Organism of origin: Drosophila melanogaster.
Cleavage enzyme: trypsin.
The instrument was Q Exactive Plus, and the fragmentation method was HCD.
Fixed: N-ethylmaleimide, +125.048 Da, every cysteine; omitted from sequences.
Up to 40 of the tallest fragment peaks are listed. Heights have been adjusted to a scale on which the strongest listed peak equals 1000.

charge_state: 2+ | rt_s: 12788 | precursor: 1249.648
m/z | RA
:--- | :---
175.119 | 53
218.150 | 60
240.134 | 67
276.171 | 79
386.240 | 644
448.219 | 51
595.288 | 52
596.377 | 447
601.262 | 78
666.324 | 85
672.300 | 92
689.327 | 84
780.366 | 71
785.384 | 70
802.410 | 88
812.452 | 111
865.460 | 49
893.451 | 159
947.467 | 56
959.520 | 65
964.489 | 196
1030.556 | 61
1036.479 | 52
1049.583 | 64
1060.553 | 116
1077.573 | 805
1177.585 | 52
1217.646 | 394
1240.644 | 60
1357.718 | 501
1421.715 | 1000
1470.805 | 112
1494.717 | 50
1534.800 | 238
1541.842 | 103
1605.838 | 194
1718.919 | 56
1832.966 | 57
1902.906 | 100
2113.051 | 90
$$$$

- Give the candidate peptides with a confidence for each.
  FKN[Deamidated]GFANLALPFM[Oxidation]AFSEPLPAAK (prob. 0.95)

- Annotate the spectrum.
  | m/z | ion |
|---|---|
| 1421.715 | y13 |
| 1077.573 | b10 |
| 386.240 | y4 |
| 1357.718 | y13-64 |
| 596.377 | y6 |
| 1217.646 | prec-64^2 |
| 1534.800 | y14 |
| 964.489 | b9 |
| 1605.838 | y15 |
| 893.451 | b8 |
| 1060.553 | b10-17 |
| 1470.805 | y14-64 |
| 812.452 | y8 |
| 1541.842 | y15-64 |
| 1902.906 | b17 |
| 2113.051 | b19 |
| 666.324 | b6 |
| 276.171 | b2 |
| 780.366 | b7 |
| 240.134 | internal-PAA |
| 959.520 | y9 |
| 1049.583 | a10 |
| 1030.556 | y10 |
| 218.150 | y2 |
| 1240.644 | prec-18^2 |
| 1832.966 | y17 |
| 947.467 | b9-17 |
| 1718.919 | y16 |
| 595.288 | b5 |
| 1177.585 | y11 |
| 448.219 | b4 |
| 865.460 | a8 |